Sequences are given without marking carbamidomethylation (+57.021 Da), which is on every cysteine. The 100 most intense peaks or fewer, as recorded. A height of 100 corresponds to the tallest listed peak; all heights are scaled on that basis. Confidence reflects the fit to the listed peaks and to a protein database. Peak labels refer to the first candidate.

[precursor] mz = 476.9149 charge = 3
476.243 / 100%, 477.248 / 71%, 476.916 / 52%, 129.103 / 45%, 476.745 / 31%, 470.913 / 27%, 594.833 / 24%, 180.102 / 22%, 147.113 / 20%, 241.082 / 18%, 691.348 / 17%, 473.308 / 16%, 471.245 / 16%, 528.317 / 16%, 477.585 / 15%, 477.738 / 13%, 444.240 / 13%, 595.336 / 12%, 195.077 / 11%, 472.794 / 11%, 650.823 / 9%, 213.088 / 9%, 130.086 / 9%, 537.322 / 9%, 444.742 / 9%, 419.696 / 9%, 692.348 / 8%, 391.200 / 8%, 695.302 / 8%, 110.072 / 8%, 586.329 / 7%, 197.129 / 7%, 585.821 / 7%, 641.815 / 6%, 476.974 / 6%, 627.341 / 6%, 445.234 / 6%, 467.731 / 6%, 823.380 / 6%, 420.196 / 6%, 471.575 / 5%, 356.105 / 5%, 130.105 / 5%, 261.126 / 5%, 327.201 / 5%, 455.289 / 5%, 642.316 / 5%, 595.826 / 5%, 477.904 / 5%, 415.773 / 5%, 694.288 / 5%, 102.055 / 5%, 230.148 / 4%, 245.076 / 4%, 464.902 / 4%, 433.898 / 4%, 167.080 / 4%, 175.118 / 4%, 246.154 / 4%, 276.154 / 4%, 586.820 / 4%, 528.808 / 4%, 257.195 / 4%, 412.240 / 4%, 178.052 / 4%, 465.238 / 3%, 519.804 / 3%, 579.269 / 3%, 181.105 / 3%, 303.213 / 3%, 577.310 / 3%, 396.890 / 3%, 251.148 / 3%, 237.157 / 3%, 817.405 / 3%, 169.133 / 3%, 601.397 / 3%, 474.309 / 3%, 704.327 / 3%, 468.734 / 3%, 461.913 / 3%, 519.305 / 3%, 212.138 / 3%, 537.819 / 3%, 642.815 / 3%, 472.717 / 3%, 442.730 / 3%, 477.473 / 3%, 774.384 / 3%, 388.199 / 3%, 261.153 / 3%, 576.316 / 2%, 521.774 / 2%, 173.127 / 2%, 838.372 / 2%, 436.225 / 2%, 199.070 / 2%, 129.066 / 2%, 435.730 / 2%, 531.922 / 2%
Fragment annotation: 477.248 -> parent^3+ M+1, 476.916 -> parent^3+, 129.103 -> y1-H2O, 470.913 -> parent-H2O^3+, 594.833 -> y10^2+, 147.113 -> y1, 241.082 -> b2, 473.308 -> y4, 471.245 -> parent-H2O^3+ M+1, 528.317 -> y9-H2O^2+, 477.585 -> parent^3+ M+2, 595.336 -> y10^2+ M+1, 472.794 -> y8^2+, 213.088 -> a2, 130.086 -> y1-NH3, 537.322 -> y9^2+, 586.329 -> y10-NH3^2+, 585.821 -> y10-H2O^2+, 641.815 -> b11^2+, 356.105 -> b3, 130.105 -> y1-H2O M+1, 327.201 -> int. KPT, 455.289 -> y4-H2O, 642.316 -> b11^2+ M+1, 415.773 -> y7^2+, 102.055 -> imm(E), 528.808 -> y9-NH3^2+, 257.195 -> y2-H2O, 396.890 -> y10^3+, 237.157 -> y4^2+, 601.397 -> y5, 474.309 -> y4 M+1, 537.819 -> y9^2+ M+1, 642.815 -> b11^2+ M+2
Hits:
1. [-17.0265]-QEDENTKKPTKK (99%)
Modified residues: cyclisation to pyroglutamate on the N-terminus | Chemical formula: C60H101N17O23 | Share of listed intensity explained: 50% | Backbone bonds with an ion: 7 of 11 | Source protein: Nucleolar protein 12 (NOP12, Q08208) | Species: Saccharomyces cerevisiae | Precursor neutral mass: 1427.723 Da | Residues whose order the peaks leave open: Q1-E2, T6-K7, P9-K11

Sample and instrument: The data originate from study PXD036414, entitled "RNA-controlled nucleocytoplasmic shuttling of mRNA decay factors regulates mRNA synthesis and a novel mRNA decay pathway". Species sampled: Saccharomyces cerevisiae. Sample conditions: treatment: anti-FLAG pull-down (bait Xrn1-FLAG); extract: SDS-PAGE in-gel tryptic digest. Digested with trypsin. For these measurements the instrument was Q Exactive and fragmentation was done by HCD.